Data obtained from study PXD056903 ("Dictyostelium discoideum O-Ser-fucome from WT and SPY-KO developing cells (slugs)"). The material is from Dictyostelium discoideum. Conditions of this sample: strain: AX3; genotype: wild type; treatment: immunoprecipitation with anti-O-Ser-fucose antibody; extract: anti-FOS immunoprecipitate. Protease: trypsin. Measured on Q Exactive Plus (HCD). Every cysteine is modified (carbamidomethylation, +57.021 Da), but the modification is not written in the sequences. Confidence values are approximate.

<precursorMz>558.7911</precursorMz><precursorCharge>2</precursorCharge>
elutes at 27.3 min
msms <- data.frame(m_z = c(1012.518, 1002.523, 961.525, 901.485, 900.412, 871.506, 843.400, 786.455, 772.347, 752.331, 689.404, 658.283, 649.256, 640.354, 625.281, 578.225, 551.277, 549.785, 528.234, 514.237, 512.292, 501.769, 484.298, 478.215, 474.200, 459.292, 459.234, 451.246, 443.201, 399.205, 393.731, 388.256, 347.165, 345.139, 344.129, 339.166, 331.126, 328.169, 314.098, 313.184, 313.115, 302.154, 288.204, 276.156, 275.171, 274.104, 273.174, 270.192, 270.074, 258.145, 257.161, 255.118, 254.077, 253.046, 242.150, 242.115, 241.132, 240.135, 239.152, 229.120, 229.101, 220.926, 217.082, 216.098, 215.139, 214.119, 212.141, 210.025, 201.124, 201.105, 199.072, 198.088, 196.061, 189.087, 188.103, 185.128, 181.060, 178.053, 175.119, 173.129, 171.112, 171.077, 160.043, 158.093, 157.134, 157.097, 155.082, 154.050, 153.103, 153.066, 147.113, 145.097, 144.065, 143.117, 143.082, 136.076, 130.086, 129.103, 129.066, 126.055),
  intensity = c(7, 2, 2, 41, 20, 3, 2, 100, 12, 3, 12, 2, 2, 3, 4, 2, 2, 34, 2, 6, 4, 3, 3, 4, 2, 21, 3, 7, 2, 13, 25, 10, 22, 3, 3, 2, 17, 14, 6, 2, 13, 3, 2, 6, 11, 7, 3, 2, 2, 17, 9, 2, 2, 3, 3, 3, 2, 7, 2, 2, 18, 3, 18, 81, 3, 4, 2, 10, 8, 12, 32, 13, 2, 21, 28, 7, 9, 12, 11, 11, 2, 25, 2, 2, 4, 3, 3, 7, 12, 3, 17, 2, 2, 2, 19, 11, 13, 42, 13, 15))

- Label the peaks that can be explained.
  y1 +K = 147.11, y2 +Q = 275.17, y3 +L = 388.26, y4 +A = 459.29, y6 +MV = 689.40, y7 +P = 786.46, y7 2+ = 393.73, y8 +D = 901.49, y8 2+ = 451.25, y9 +T = 1002.52, y9 2+ = 501.77, b2 +NT = 216.10, b3 +D = 331.13, b6 +PMV = 658.28, y1-H2O = 129.10, y1-NH3 = 130.09, y2-H2O = 257.16, y2-NH3 = 258.15, b2-H2O = 198.09, b2-NH3 = 199.07, b3-H2O = 313.12, b3-NH3 = 314.10, a2 = 188.10, prec-H2O 2+ = 549.79, int VA-CO = 143.12, int AL-CO = 157.13, int VA = 171.11, int AL = 185.13, int PM-CO = 201.11, int PM = 229.10, int LQ = 242.15, int MVA = 302.15, int PMV = 328.17, int DPM = 344.13, int PMVA = 399.21, int PMVAL = 512.29, int PMVALQ = 640.35

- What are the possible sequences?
  NTDPMVALQK [99%]
Probable co-eluting peptide: SEGAFFSDEK, 2+, precursor 558.75. Ions: b2 = 217.08, b3 = 274.10, y2 = 276.16, b4 = 345.14, y4 = 478.22, y5 = 625.28, y6 = 772.35, y8 = 900.41